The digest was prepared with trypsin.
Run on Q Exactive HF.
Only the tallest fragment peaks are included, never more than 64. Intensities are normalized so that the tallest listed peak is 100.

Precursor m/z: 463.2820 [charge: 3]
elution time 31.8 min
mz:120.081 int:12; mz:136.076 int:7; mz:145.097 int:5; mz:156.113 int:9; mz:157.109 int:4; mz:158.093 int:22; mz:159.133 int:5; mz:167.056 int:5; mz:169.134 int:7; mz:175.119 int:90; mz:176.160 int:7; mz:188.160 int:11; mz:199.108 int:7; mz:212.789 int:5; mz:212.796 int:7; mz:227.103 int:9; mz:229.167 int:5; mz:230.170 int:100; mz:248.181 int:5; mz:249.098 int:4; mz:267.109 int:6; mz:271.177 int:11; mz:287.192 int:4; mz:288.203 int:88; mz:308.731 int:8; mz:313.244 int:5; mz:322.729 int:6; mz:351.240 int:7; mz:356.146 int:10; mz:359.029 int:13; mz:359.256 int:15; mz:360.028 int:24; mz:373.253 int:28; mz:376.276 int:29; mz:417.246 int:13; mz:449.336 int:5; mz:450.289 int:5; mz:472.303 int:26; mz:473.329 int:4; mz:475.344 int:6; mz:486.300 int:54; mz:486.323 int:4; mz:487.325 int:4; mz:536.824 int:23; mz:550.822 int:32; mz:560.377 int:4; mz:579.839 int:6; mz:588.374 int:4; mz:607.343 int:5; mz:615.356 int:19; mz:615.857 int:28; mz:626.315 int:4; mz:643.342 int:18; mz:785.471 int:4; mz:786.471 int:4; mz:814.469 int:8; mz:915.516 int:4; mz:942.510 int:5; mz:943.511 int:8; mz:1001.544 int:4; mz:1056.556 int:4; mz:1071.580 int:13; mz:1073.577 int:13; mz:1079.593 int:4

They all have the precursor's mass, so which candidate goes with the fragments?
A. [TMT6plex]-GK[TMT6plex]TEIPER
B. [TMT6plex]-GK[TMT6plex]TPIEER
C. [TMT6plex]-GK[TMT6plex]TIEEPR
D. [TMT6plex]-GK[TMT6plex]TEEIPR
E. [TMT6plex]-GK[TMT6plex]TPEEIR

Option E.

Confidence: almost certain, 99%
What each peak is:
m/z 157.109: y1-H2O
m/z 158.093: y1-NH3
m/z 175.119: y1
m/z 199.108: int. TP
m/z 227.103: int. PE
m/z 230.170: whole tag
m/z 271.177: y2-NH3
m/z 287.192: b1
m/z 288.203: y2
m/z 322.729: b2 2+
m/z 356.146: int. PEE
m/z 373.253: b3 2+
m/z 417.246: y3
m/z 486.300: b5 2+
m/z 550.822: b6 2+
m/z 626.315: y5-NH3
m/z 643.342: y5